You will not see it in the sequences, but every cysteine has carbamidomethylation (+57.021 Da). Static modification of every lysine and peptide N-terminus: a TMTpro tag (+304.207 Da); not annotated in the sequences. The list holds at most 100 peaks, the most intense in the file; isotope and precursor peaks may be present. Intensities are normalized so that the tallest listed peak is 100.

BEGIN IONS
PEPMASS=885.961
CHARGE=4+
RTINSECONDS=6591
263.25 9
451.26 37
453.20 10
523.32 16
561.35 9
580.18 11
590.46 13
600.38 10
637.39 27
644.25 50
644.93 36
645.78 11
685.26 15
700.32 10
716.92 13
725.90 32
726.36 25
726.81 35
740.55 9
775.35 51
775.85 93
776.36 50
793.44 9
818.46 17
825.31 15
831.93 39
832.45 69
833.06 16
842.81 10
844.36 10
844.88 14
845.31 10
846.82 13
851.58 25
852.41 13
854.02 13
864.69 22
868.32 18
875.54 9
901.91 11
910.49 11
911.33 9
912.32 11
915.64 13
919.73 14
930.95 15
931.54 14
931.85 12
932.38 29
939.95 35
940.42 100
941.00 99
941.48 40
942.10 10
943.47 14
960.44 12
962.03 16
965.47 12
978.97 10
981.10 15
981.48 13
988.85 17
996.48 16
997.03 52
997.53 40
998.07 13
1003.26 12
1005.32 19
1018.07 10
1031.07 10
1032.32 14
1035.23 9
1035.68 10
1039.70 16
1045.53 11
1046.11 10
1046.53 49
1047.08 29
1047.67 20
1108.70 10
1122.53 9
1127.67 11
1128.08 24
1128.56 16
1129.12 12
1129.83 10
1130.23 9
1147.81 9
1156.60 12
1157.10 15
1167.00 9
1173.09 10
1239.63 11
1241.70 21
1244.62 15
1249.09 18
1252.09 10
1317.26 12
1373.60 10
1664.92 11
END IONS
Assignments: 451.26 = y1; 580.18 = y2; 637.39 = y3; 910.49 = y5; 590.46 = y8++; 940.42 = y15++; 996.48 = y16++; 1046.53 = y17++; 1127.67 = y18++; 1249.09 = y21++; 932.38 = b5; 1045.53 = b6; 644.25 = b9++; 725.90 = b10++; 775.35 = b11++; 831.93 = b12++; 1032.32 = b16++
Best match: TFDTYIGQGYVIPGMDEGLLGVCIGEK
P(correct): 90%
Could also be: n/a
Mods: only the fixed ones
Molecular formula: C147[13C]14H252N32[15N]4O48S2
Calculated monoisotopic mass: 3539.8177 Da
Explained intensity: 26%
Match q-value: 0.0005
From protein: Peptidyl-prolyl cis-trans isomerase FKBP9 (FKBP9, O95302)
Taxon: Homo sapiens
Neutral mass: 3539.815 Da

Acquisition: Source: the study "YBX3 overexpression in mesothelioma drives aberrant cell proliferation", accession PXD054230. Derived from Homo sapiens. Sample details: material: cultured cells; mixed conditions: mesothelioma patient-derived cell lines 7T, 8T, 13T and healthy primary control cells. Protease: trypsin. The measurements used Orbitrap Fusion Lumos as the mass spectrometer and CID for fragmentation. Fragment m/z values are accurate only to about 0.5.